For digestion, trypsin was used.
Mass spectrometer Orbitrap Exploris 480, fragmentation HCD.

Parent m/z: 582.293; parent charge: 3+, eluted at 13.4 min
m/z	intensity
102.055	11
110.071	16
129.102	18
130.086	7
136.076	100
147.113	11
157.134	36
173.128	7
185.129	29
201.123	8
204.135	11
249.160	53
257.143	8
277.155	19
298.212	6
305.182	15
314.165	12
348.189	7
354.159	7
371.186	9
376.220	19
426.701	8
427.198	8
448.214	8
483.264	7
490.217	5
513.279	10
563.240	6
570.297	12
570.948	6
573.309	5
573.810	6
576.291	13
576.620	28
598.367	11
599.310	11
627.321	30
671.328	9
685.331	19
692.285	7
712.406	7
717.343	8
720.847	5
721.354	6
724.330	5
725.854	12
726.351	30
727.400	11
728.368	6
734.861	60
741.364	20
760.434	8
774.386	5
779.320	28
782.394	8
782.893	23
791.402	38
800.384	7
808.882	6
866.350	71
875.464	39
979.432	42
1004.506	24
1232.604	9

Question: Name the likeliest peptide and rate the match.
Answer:
* YLVRVEDENGGHATGK (firm)

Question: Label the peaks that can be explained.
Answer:
m/z 136.076: imm. Y
m/z 734.861: y14^2+
m/z 249.160: a2
m/z 875.464: b7
m/z 791.402: y15^2+
m/z 726.351: y14-17^2+
m/z 627.321: y7
m/z 576.620: parent-17^3+
m/z 1004.506: b8
m/z 782.893: y15-17^2+
m/z 741.364: y8
m/z 376.220: b3
m/z 277.155: b2
m/z 685.331: b12^2+
m/z 129.102: y1-18
m/z 110.071: imm. H
m/z 305.182: y3
m/z 576.291: parent-18^3+
m/z 725.854: y14-18^2+
m/z 314.165: y7^2+
m/z 570.297: y6
m/z 147.113: y1
m/z 102.055: imm. E
m/z 204.135: y2
m/z 513.279: y5
m/z 371.186: y8^2+
m/z 427.198: y9-17^2+
m/z 760.434: b6
m/z 257.143: y5^2+
m/z 782.394: y15-18^2+
m/z 426.701: y9-18^2+
m/z 130.086: y1-17
m/z 721.354: b13^2+ 13C
m/z 720.847: b13^2+

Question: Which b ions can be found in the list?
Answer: b2, b3, b6, b7, b8, b12 and b13.

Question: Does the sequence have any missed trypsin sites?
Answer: Cleavage was missed after R4, for a total of 1.